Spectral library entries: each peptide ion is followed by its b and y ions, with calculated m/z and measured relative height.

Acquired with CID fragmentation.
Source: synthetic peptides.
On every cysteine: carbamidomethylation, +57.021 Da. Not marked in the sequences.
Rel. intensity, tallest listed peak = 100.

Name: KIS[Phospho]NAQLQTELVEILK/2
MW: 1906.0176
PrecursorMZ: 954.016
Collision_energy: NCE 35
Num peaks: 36
373.281 26 y3
409.185 2 b3
472.787 4 y8^2+
502.324 67 y4
523.228 5 b4
532.760 2 b9^2+
594.265 11 b5
597.282 12 b10^2+
601.392 45 y5
653.824 4 b11^2+
657.387 10 y11^2+
692.906 8 y12^2+
703.358 14 b12^2+
714.476 51 y6
722.323 26 b6
749.927 9 y13^2+
824.421 19 b14^2+
833.427 5 y14^2+
835.407 37 b7
843.519 33 y7
889.969 14 y15^2+
944.566 95 y8
963.466 12 b8
1064.514 3 b9
1072.625 67 y9
1185.709 100 y10
1193.556 25 b10
1306.640 19 b11
1313.767 51 y11
1384.805 46 y12
1405.709 17 b12
1498.848 70 y13
1534.751 20 b13
1647.835 13 b14
1665.846 17 y14
1760.919 7 b15

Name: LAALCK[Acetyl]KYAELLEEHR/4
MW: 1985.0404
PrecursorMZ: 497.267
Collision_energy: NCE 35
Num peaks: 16
156.593 3 y2^2+
185.128 5 b2
398.719 1 y6^2+
429.895 1 y10^3+
441.220 1 y3
472.935 2 b12^3+
539.940 5 y12^3+
570.263 4 y4
577.635 9 y13^3+
580.291 1 y9^2+
595.816 3 b10^2+
601.314 100 y14^3+
624.993 36 y15^3+
652.358 2 b11^2+
683.347 1 y5
809.406 2 y12^2+

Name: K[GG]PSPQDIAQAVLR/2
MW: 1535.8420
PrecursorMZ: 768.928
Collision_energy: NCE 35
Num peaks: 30
288.203 6 y2
340.198 45 b2
384.188 2 b6^2+
387.271 7 y3
427.230 29 b3
440.730 1 b7^2+
458.309 16 y4
507.291 1 y9^2+
524.283 3 b4
540.278 1 b9^2+
555.817 24 y10^2+
586.367 16 y5
599.333 10 y11^2+
625.330 2 b11^2+
647.859 11 y12^2+
652.341 9 b5
657.404 42 y6
681.872 3 b12^2+
770.488 3 y7
880.452 13 b7
885.515 22 y8
951.489 6 b8
1013.574 9 y9
1079.548 6 b9
1110.627 94 y10
1150.585 6 b10
1197.659 100 y11
1249.654 7 b11
1294.711 19 y12
1362.738 7 b12

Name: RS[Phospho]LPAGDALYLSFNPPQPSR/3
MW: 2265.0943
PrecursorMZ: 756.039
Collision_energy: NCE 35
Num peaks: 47
262.151 1 y2
292.661 2 y5^2+
341.188 41 y6^2+
359.204 40 y3
389.168 1 b7^2+
398.209 1 y7^2+
424.687 2 b8^2+
437.191 2 b3
471.743 4 y8^2+
481.229 3 b9^2+
487.262 2 y4
515.259 3 y9^2+
534.244 2 b4
562.760 15 b10^2+
571.801 6 y10^2+
584.315 16 y5
605.281 13 b5
619.302 11 b11^2+
653.333 37 y11^2+
662.302 9 b6
681.368 100 y6
709.875 25 y12^2+
736.353 9 b13^2+
777.329 3 b7
793.374 33 b14^2+
795.411 31 y7
802.907 3 y14^2+
831.418 1 y15^2+
841.901 6 b15^2+
848.366 7 b8
866.936 1 y16^2+
890.427 4 b16^2+
915.463 2 y17^2+
942.479 12 y8
954.456 31 b17^2+
961.450 14 b9
972.005 3 y18^2+
1002.983 2 b18^2+
1029.511 17 y9
1046.499 4 b19^2+
1055.504 1 y19^2+
1124.514 10 b10
1142.595 4 y10
1237.598 6 b11
1305.659 2 y11
1471.698 2 b13
1585.741 8 b14

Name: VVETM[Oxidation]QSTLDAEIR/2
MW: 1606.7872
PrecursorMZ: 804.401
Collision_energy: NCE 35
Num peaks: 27
288.203 28 y2
328.187 7 b3
417.246 30 y3
429.234 7 b4
488.283 52 y4
516.770 2 y9^2+
576.270 15 b5
590.287 6 y10^2+
603.310 100 y5
640.811 50 y11^2+
704.328 26 b6
705.332 57 y12^2+
716.394 51 y6
754.867 16 y13^2+
791.360 12 b7
817.441 50 y7
892.408 9 b8
904.473 85 y8
1005.492 32 b9
1032.532 71 y9
1120.519 31 b10
1179.567 31 y10
1191.556 17 b11
1280.615 40 y11
1320.599 20 b12
1409.658 20 y12
1433.683 16 b13

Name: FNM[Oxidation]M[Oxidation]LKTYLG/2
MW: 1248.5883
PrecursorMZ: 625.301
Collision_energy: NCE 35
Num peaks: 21
189.123 7 y2
262.119 5 b2
352.187 3 y3
399.188 1 b6^2+
409.154 6 b3
449.712 4 b7^2+
453.234 4 y4
494.746 21 y8^2+
531.243 27 b8^2+
551.767 27 y9^2+
556.189 30 b4
581.329 26 y5
587.785 100 b9^2+
669.273 57 b5
694.413 9 y6
797.368 14 b6
841.449 11 y7
898.416 11 b7
988.484 12 y8
1061.479 42 b8
1102.527 2 y9

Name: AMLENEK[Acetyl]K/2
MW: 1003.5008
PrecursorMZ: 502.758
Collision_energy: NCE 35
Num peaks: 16
147.113 2 y1
203.085 27 b2
316.169 10 b3
317.218 13 y2
345.177 3 y5^2+
401.719 62 y6^2+
429.705 1 b7^2+
445.212 10 b4
446.261 6 y3
467.239 14 y7^2+
559.254 2 b5
560.304 26 y4
688.297 5 b6
689.346 46 y5
802.430 100 y6
858.403 11 b7

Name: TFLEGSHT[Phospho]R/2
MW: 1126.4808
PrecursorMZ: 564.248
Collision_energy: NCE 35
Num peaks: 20
175.119 12 y1
249.123 93 b2
319.126 3 y5^2+
356.133 6 y2
362.207 38 b3
383.648 5 y6^2+
386.685 2 b7^2+
440.190 100 y7^2+
477.192 3 b8^2+
491.250 38 b4
493.192 34 y3
513.724 21 y8^2+
548.271 10 b5
580.224 12 y4
635.304 5 b6
637.245 84 y5
766.288 33 y6
772.362 18 b7
879.372 73 y7
953.376 11 b8

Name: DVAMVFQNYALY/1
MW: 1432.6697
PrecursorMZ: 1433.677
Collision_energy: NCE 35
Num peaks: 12
516.249 2 b5
663.317 1 b6
771.367 3 y6
791.376 3 b7
905.419 4 b8
918.436 5 y7
1017.504 1 y8
1068.482 31 b9
1139.519 39 b10
1148.544 2 y9
1219.582 3 y10
1252.603 100 b11

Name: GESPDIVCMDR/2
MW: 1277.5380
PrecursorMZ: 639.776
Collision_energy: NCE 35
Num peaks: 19
187.071 1 b2
274.103 6 b3
290.146 3 y2
421.186 6 y3
486.183 2 b5
503.228 98 y8^2+
546.744 100 y9^2+
581.217 42 y4
599.267 19 b6
611.266 1 y10^2+
680.285 47 y5
698.336 18 b7
793.370 7 y6
858.366 4 b8
908.396 4 y7
989.407 3 b9
1005.449 25 y8
1092.481 10 y9
1104.434 3 b10

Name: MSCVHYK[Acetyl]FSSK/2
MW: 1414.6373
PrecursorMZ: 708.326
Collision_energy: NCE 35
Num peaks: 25
219.080 1 b2
234.145 4 y2
321.177 10 y3
379.110 11 b3
468.245 20 y4
469.740 9 y7^2+
478.179 4 b4
519.274 3 y8^2+
548.241 1 b8^2+
591.757 2 b9^2+
599.290 43 y9^2+
615.238 26 b5
635.273 1 b10^2+
638.351 36 y5
642.806 42 y10^2+
778.301 19 b6
801.414 66 y6
938.473 100 y7
948.407 24 b7
1037.542 27 y8
1095.475 23 b8
1182.507 10 b9
1197.572 7 y9
1269.539 6 b10
1284.604 5 y10

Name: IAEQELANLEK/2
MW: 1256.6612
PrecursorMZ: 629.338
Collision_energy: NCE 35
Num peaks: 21
185.128 6 b2
276.155 12 y2
314.171 13 b3
389.239 20 y3
442.230 14 b4
472.756 6 y8^2+
503.282 77 y4
537.277 47 y9^2+
571.272 31 b5
572.796 14 y10^2+
574.320 100 y5
684.356 27 b6
687.404 76 y6
755.393 31 b7
816.446 75 y7
869.436 12 b8
944.505 63 y8
982.520 19 b9
1073.547 59 y9
1111.563 22 b10
1144.584 25 y10

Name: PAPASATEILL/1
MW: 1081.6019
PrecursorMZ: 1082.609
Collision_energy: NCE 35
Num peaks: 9
337.187 2 b4
424.219 2 b5
495.256 4 b6
596.304 4 b7
725.346 26 b8
838.430 84 b9
914.519 29 y9
951.515 100 b10
985.556 2 y10

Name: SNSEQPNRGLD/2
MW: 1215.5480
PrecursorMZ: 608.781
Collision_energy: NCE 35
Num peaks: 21
202.082 5 b2
247.129 2 y2
289.114 3 b3
304.150 5 y3
400.206 12 y7^2+
418.157 9 b4
457.210 3 b8^2+
460.251 8 y4
485.720 4 b9^2+
508.244 8 y9^2+
542.263 93 b10^2+
546.215 26 b5
565.265 4 y10^2+
574.294 4 y5
671.347 100 y6
757.311 2 b7
799.406 19 y7
913.412 10 b8
928.448 7 y8
970.434 4 b9
1015.480 12 y9